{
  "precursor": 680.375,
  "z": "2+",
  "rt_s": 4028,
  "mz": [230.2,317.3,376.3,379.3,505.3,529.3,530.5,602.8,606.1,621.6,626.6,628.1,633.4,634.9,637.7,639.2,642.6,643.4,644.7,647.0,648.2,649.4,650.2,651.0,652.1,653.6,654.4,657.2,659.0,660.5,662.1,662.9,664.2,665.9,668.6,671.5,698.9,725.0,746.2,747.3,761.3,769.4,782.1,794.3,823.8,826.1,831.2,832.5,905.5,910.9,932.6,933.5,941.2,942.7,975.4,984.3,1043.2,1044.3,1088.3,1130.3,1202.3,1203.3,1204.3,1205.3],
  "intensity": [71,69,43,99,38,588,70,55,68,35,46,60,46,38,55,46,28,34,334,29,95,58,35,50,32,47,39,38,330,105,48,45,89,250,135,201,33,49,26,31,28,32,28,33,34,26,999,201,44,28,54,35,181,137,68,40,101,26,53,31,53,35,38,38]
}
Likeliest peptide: (+229.16)-SPDPVSYIPR
Conf.: more likely than not, 80%
Close rivals: other - less likely, 20%
Interpreted peaks: 831.2 -> y7, 529.3 -> b3, 671.5 -> precursor-18^2, 1043.2 -> y9, 530.5 -> b3 iso1, 317.3 -> b1, 975.4 -> b7, 794.3 -> b6-18, 1044.3 -> y9 iso1

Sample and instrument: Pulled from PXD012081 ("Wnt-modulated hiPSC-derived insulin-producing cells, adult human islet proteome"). The sample was obtained from Homo sapiens. Experimental condition: run type: fraction series; material: hiPSC-derived pancreatic endocrine cells and adult pancreatic islets (mixed in TMT pool); extract: basic pH reversed-phase peptide fraction. Enzymatic digestion was performed using trypsin. How were the spectra acquired? On Orbitrap Fusion, using CID. Fragments were measured at unit resolution, so match them within 0.5 m/z.